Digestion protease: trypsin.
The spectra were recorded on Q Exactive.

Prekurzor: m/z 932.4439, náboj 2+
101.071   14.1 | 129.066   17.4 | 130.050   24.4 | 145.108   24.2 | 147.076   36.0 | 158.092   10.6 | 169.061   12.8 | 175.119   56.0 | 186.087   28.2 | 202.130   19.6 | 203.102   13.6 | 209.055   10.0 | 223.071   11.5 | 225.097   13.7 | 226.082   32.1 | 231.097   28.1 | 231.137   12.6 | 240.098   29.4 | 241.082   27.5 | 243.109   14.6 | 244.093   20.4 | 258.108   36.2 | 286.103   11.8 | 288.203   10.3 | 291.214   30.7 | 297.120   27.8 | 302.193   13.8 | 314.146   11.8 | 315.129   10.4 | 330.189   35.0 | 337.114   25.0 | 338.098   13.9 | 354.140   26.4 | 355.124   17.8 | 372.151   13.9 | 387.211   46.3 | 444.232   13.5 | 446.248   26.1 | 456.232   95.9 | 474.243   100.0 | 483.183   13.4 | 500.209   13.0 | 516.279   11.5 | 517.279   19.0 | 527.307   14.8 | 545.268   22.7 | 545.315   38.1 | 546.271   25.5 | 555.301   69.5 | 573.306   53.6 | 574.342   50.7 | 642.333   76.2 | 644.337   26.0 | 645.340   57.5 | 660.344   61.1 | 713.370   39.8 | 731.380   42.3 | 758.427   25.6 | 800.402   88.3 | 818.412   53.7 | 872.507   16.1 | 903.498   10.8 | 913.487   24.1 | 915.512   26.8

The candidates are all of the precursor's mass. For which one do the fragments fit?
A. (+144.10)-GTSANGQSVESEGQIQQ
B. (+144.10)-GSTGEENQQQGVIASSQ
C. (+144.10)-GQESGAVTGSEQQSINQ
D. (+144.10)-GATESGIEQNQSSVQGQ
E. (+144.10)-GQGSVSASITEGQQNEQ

Selected: E, (+144.10)-GQGSVSASITEGQQNEQ.

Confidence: 0.99
Peak labels: {"101.071": "imm. Q", "129.066": "y1-18", "130.050": "y1-17", "145.108": "cleaved tag", "147.076": "y1", "158.092": "int QG-28", "186.087": "int QG", "202.130": "b1", "203.102": "int TE-28", "226.082": "int NE-18", "231.097": "int TE", "243.109": "int QN", "244.093": "int NE", "258.108": "y2-18", "297.120": "int EGQ-18", "302.193": "a2", "314.146": "int GQQ", "315.129": "int EGQ", "330.189": "b2", "372.151": "y3-18", "387.211": "b3", "446.248": "a4", "456.232": "b4-18", "474.243": "b4", "500.209": "y4-18", "545.315": "a5", "555.301": "b5-18", "573.306": "b5", "642.333": "b6-18", "660.344": "b6", "713.370": "b7-18", "731.380": "b7", "800.402": "b8-18", "818.412": "b8", "913.487": "b9-18"}